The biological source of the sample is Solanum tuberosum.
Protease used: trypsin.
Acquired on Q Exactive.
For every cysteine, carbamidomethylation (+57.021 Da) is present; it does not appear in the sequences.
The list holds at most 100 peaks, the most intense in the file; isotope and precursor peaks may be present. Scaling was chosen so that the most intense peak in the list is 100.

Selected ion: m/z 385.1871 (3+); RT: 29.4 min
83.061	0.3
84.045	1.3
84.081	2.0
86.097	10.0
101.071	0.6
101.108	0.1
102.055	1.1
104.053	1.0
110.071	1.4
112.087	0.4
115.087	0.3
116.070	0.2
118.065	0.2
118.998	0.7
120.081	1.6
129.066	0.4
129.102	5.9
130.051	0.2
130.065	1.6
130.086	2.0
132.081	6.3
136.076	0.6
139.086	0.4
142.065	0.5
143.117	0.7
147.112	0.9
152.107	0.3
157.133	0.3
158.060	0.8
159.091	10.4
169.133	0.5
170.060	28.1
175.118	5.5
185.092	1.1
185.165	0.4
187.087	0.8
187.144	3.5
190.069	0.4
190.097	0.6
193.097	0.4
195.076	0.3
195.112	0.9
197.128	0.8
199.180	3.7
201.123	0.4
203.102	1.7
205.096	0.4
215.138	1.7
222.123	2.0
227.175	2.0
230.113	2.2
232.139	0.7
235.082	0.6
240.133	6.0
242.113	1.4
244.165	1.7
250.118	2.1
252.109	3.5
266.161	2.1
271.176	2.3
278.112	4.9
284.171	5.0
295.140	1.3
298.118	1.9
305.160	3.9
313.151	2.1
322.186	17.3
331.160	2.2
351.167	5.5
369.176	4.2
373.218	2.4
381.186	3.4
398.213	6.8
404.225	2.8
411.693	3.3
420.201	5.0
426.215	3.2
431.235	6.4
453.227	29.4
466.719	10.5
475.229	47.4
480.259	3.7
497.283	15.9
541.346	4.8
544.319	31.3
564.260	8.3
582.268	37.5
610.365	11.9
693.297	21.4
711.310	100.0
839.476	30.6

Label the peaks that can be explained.
| m/z | ion |
|---|---|
| 84.045 | imm(E-H2O) |
| 84.081 | imm(K-NH3) |
| 101.071 | imm(Q) |
| 101.108 | imm(K) |
| 102.055 | imm(E) |
| 104.053 | imm(M) |
| 112.087 | imm(R-NH3) |
| 120.081 | imm(F) |
| 159.091 | imm(W) |
| 175.118 | y1 |
| 222.123 | b3^2 |
| 298.118 | b2-NH3 |
| 305.160 | y2-NH3 |
| 322.186 | y2 |
| 351.167 | b5^2 |
| 411.693 | y6-NH3^2 |
| 426.215 | b3-NH3 |
| 453.227 | y3 |
| 475.229 | y7-H2O^2 |
| 564.260 | y4-H2O |
| 582.268 | y4 |
| 693.297 | y5-H2O |
| 711.310 | y5 |

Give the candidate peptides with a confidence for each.
WQKEEMFR (99%)

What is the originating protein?
Protein kinase domain-containing protein (KY290_006585, A0ABQ7WHE7), residues 577 to 584 (shared; other genes: 7).

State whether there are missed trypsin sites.
missed=1; after K3.

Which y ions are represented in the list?
y1, y2, y3, y4 and y5.

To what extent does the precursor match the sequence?
The m/z calculates to 385.1868, so the error is +0.7 ppm.